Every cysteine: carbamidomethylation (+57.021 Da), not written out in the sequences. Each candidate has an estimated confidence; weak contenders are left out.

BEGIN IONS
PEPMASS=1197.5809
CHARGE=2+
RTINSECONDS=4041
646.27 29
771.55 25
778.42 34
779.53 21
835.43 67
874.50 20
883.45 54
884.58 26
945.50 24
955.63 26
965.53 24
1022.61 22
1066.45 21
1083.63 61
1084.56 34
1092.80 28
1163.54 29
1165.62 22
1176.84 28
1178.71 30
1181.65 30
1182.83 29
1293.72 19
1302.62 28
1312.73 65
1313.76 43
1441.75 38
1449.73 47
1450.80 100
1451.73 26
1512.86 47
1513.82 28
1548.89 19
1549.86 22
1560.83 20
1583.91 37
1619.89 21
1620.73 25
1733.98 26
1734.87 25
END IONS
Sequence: EAFSNIIAVDLEQEGPM(+15.99)YPVR (good)
Modified residues: oxidation on M17
Error: -4.2 ppm
Explained intensity: 23%
Backbone bonds with an ion: 6 of 20
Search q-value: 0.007
Protein match: Small ribosomal subunit protein uS5 C-terminal domain-containing protein (Tb10.70.0530, Q38AX6)
Protein positions: 196-216
Taxon: Trypanosoma brucei
Observed mass: 2393.147 Da
Order not fixed by the main ion series: E1-I7, D10-E12, Q13-E14, P16-R21
Labelled peaks: 778.42: y6; 779.53: y6 M+1; 835.43: y7; 945.50: b9; 1302.62: b12; 1449.73: y12; 1548.89: y13; 1549.86: y13 M+1; 1619.89: y14; 1620.73: y14 M+1

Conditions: Source species: Trypanosoma brucei brucei TREU927. The sample: strain: TREU927; material: affinity-purified mitoribosomal small subunit assembly intermediate. For digestion, trypsin was used. The mass spectrometer was LTQ Orbitrap Elite. Expect fragment mass errors of up to 0.5 m/z.